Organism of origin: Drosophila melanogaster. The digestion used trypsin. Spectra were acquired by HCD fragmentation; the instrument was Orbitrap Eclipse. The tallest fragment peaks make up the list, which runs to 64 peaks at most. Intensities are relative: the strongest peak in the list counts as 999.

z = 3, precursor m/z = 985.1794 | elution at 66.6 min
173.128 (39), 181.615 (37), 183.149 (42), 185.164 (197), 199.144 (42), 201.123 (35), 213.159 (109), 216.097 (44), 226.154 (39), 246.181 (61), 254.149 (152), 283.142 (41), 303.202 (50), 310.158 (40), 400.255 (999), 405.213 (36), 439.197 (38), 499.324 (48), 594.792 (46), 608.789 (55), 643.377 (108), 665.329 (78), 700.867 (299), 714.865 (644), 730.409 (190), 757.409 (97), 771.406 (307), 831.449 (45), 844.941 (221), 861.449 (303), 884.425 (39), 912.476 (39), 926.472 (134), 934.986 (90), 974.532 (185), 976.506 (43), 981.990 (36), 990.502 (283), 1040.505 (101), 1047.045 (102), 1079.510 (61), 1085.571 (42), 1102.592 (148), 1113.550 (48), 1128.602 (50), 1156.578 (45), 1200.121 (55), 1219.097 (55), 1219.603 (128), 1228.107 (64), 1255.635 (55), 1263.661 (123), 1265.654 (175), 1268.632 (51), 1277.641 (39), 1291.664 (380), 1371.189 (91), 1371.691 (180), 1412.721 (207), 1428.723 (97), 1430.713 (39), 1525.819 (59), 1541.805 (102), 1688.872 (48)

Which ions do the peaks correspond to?
y2+ +VK (246.181); y3+ +G (303.202); y4+ +P (400.255); y5+ +V (499.324); y7+ +GS (643.377); y8+ +S (730.409); y9+ +M (861.449); y10+ +I (974.532); y11+ +Q (1102.592); y12+ +Y (1265.654); y13+ +F (1412.721); y14+ +I (1525.819); y24++ (1371.189); b2+ +VI (213.159); b10+ (1128.602); b11+ +Y (1291.664); b12+ +H (1428.723); b12++ (714.865); b13+ +I (1541.805); b13++ (771.406); b14+ +F (1688.872); b14++ (844.941); b15++ +Y (926.472); b16++ +Q (990.502); b17++ +I (1047.045); b21++ (1228.107); b22++ +V (1277.641); y11-NH3+ (1085.571); b16-NH3++ (981.990); b21-H2O++ (1219.097); b21-NH3++ (1219.603); b22-H2O++ (1268.632); a2+ (185.164); a11+ (1263.661); internal IS-CO (173.128); internal IS (201.123); internal SQ (216.097); internal VPG (254.149); internal YQI (405.213); internal FYQ (439.197); y24++ M+1 (1371.691)

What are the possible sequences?
VISQQSLERSYHIFYQIMSGSVPGVK
Match confidence: secure

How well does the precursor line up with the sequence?
-0.1 ppm, based on a calculated m/z of 985.1795.

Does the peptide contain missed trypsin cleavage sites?
Yes, 1: after R9.

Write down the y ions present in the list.
y2, y3, y4, y5, y7, y8, y9, y10, y11, y12, y13, y14 and y24.

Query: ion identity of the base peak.
Peak m/z 400.255 -> y4+: the last 4 residues (PGVK), charge 1+.